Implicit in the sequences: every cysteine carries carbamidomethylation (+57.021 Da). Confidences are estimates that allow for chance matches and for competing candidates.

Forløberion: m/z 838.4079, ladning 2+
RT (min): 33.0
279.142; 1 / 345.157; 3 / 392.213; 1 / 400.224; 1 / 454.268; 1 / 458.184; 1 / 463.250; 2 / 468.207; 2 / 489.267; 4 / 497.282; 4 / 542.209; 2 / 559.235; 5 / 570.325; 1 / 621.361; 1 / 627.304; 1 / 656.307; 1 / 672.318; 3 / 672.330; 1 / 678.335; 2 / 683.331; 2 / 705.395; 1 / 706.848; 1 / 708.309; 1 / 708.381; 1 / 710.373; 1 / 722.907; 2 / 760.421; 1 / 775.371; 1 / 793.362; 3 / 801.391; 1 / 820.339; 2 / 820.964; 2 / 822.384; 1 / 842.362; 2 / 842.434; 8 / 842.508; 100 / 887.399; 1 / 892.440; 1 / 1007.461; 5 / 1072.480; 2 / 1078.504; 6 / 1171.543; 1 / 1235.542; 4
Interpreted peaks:
mz,ion
392.213,y4
463.250,y5
468.207,b5-NH3
678.335,y7
775.371,y8-H2O
793.362,y8
892.440,y9
1007.461,y10
1078.504,y11
Top hit: ALENGLADVDSQAASSK (confidence 90%)
PTMs: none
Elemental formula: C68H114N20O29
Cleavages seen: 7 of 16
Protein's organism: Arabidopsis thaliana
Order not shown by the fragments: A1-L6, S11-Q12, A14-K17

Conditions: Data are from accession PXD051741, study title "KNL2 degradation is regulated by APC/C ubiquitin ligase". Species of origin: Arabidopsis thaliana. Proteolytic enzyme: trypsin. Mass spectrometer: maXis.